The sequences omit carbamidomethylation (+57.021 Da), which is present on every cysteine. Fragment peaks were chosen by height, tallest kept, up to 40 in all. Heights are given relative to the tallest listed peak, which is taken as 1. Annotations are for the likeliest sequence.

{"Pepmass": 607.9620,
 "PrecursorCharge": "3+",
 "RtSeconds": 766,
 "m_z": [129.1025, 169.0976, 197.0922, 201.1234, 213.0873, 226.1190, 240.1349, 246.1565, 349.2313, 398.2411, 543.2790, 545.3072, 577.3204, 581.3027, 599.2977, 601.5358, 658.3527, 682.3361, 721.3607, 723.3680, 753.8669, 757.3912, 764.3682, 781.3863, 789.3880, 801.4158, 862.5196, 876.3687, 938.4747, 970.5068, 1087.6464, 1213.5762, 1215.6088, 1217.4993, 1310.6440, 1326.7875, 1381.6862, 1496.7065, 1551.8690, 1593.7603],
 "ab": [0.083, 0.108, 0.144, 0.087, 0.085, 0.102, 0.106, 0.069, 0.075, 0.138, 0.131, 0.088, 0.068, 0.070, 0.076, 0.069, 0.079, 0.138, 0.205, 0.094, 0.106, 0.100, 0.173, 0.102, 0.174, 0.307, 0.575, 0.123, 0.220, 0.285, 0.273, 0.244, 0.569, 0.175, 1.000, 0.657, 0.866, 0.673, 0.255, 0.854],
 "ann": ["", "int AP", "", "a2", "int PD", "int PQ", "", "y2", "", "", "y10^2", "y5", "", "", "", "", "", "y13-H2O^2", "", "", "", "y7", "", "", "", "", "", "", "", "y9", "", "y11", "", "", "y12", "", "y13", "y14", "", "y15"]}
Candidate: EVPDAPQDGRPDAVEAR - very strong
Modifications: none
Chemical formula: C75H120N24O29
Calculated mass: 1820.8653 Da
Error: -0.6 ppm
Backbone bonds with an ion: 10 of 16
Precursor neutral mass: 1820.864 Da
Order taken from the database: E1-V2, G9-R10, P11-D12, A13-E15, A16-R17

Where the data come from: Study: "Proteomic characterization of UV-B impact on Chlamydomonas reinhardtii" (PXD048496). Species: Chlamydomonas reinhardtii. The study examines how UV-B exposure changes the proteome of the green alga Chlamydomonas reinhardtii, with attention to photoprotection and light-harvesting complex proteins. Cells were exposed to UV-B or kept under a UV-B-blocking filter, both under dim white light, for 16 h, in three biological replicates each. Experimental condition: material: cells, membrane-enriched pellet; treatment: control (UV-B blocked); time: 16 h; medium: High Salt Medium. The digestion used trypsin. Measured on Q Exactive HF.